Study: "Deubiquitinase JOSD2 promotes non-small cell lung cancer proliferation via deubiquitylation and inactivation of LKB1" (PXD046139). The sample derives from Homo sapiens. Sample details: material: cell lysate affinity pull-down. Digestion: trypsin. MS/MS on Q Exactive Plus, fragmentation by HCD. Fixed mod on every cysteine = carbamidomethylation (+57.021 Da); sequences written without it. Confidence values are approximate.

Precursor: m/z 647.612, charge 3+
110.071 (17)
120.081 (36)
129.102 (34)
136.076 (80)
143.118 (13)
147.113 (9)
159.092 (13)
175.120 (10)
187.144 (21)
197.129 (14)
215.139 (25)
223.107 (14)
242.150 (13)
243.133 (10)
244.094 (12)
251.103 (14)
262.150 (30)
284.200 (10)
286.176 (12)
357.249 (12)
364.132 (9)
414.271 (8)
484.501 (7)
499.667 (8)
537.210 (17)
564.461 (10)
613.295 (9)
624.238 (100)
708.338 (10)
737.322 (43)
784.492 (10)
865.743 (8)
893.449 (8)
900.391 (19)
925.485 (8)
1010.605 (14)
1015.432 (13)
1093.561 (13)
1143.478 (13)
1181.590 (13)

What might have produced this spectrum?
MSYLTAMGADYLSCDSR
How sure: confident

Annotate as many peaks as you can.
136.076 -> Imm-Y; 175.120 -> y1+; 187.144 -> LT-CO internal; 197.129 -> LT-H2O internal; 215.139 -> LT internal; 223.107 -> SY-CO internal; 244.094 -> GAD internal; 251.103 -> SY internal; 262.150 -> y2+; 286.176 -> LTA internal; 364.132 -> b3-H2O+; 537.210 -> y4+; 624.238 -> y5+; 737.322 -> y6+; 900.391 -> y7+; 1015.432 -> y8+; 1143.478 -> y10+

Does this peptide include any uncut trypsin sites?
Missed cleavages: none.

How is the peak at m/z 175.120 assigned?
Peak at m/z 175.120, assigned y1+: the last residue (R), charge 1+.